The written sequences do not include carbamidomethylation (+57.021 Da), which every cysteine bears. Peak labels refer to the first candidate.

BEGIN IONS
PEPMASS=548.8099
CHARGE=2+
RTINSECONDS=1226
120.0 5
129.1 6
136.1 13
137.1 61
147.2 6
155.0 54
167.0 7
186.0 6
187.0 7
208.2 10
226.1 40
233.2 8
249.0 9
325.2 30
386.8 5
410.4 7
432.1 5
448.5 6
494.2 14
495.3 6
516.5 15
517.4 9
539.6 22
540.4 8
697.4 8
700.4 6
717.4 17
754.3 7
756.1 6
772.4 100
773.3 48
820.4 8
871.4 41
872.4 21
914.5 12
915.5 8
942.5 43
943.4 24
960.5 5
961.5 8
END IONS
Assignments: y_1 +K[Label:13C(6)15N(2)] (155.0); y_2 +A (226.1); y_3 +V (325.2); b_4 (494.2); b_6 +YD (772.4); b_6++ (386.8); b_7 +V (871.4); b_8 +A (942.5); y_1-H2O (137.1); y_2-H2O (208.2); b_6-H2O (754.3); a_8 (914.5); precursor-H2O++ (539.6); immonium Y (136.1); b_4 isotope (495.3); b_6 isotope (773.3); b_7 isotope (872.4); b_8 isotope (943.4)
First choice: R[Label:13C(6)15N(4)]VVEYDVAK[Label:13C(6)15N(2)]
Match confidence: near certain
Not ruled out: none
PTMs: a heavy SILAC label on R1 and a heavy SILAC label on K9; Calculated monoisotopic mass: 1095.6043 Da; Error: +0.8 ppm; Intensity explained: 76%; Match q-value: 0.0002; Organism: Saccharomyces cerevisiae

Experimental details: The sample derives from Saccharomyces cerevisiae. The study asks whether the conserved aspartic protease Ddi1 helps repair DNA-protein crosslinks in budding yeast. Chromatin from yeast lacking WSS1 and DDI1, complemented with either wild-type DDI1 or the protease-dead ddi1-D220A and treated with hydroxyurea, was compared by SILAC proteomics. The sample: material: chromatin fraction. The enzyme used for digestion was trypsin. How were the spectra acquired? On Orbitrap Fusion, using HCD. Fragment masses are of low resolution, good to about 0.5 m/z.